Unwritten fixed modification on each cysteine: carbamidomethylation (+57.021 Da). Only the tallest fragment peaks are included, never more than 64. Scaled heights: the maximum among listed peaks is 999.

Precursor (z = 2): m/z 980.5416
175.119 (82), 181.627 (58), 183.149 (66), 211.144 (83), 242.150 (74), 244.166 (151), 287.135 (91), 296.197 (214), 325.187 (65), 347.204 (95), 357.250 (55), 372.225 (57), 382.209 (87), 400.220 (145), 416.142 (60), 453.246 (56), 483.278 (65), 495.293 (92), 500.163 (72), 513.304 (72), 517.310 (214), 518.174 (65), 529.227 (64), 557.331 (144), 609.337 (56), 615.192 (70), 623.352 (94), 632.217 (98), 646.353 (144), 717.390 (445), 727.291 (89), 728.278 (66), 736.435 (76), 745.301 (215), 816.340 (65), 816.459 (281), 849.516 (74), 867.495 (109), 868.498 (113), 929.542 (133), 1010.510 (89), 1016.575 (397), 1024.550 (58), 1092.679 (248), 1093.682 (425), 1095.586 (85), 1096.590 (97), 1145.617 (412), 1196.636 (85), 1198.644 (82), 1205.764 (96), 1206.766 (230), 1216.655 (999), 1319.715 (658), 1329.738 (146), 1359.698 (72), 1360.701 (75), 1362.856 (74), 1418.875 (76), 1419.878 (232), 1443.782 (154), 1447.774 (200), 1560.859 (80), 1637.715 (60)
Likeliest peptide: GSAALLQPLVTQMVNVYR
Chance of being right: 90%
Alternative assignments: none
Formula: C87H146N24O25S
Calculated monoisotopic mass: 1959.0612 Da
Mass error: +3.8 ppm
Backbone bonds with an ion: 6 of 17
Peak labels:
y1 175.119
y8 1010.510
y11 1319.715
y12 1447.774
y13 1560.859
b4 287.135
b5 400.220
b6 513.304
b5-H2O 382.209
b6-H2O 495.293
b7-H2O 623.352
a5 372.225

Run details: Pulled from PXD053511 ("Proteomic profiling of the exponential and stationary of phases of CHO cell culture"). Taxon: Cricetulus griseus. The sample: strain: CHO-K1GS (non-antibody producing); material: cell pellet; medium: CD FortiCHO with 4 mM L-glutamine; treatment: cycloheximide before harvest; dose: 100 µg/ml for 5 min; time: 96 h (exponential phase). Digestion of the proteins employed trypsin. Tandem mass spectra were obtained on Orbitrap Eclipse by means of HCD fragmentation.